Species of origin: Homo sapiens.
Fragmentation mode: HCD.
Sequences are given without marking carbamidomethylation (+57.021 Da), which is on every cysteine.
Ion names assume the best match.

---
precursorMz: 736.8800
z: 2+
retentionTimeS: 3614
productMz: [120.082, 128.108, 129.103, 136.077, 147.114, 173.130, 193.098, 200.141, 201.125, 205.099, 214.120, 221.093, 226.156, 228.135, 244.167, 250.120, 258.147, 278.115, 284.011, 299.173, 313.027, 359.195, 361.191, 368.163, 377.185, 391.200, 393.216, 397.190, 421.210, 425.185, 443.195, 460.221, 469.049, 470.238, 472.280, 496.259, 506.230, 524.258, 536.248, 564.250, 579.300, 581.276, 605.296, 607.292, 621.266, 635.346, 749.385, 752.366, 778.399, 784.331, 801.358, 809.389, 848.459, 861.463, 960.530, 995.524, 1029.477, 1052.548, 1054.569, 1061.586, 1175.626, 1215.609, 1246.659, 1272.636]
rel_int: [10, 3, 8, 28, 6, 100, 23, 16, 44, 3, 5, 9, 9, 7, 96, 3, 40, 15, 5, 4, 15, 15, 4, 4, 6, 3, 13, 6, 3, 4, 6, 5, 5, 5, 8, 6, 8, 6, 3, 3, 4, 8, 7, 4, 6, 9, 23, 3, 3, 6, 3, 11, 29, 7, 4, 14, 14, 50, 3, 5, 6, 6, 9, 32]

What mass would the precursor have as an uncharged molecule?
It is 1471.745 Da, since (m/z − 1.00728) × 2 gives that value.

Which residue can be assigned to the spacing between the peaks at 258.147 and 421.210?
gap=163.063; residue=tyrosine (Y); residue mass=163.063

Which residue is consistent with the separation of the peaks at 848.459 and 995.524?
That is a gap of 147.065, so it matches phenylalanine (F) (residue mass 147.068).

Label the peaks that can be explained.
147.114 y1 +K; 244.167 y2 +P; 359.195 y3 +D; 472.280 y4 +I; 635.346 y5 +Y; 749.385 y6 +N; 848.459 y7 +V; 995.524 y8 +F; 1052.548 y9 +G; 1215.609 y10 +Y; 1272.636 y11 +G; 201.125 b2 +SL; 258.147 b3 +G; 421.210 b4 +Y; 129.103 y1-H2O; 226.156 y2-H2O; 460.221 b5-H2O; 607.292 b6-H2O; 173.130 a2; 393.216 a4; 193.098 internal GY-CO; 205.099 internal GF; 214.120 internal VN; 221.093 internal GY; 250.120 internal NY-CO; 278.115 internal NY; 361.191 internal FVN; 368.163 internal YGF; 377.185 internal VNY; 391.200 internal NYI; 425.185 internal GYGF; 506.230 internal NYID; 120.082 immonium F; 136.077 immonium Y

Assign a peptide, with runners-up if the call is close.
SLGYGFVNYIDPK (99%)

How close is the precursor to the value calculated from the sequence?
Computed m/z 736.8746, giving +7.3 ppm error.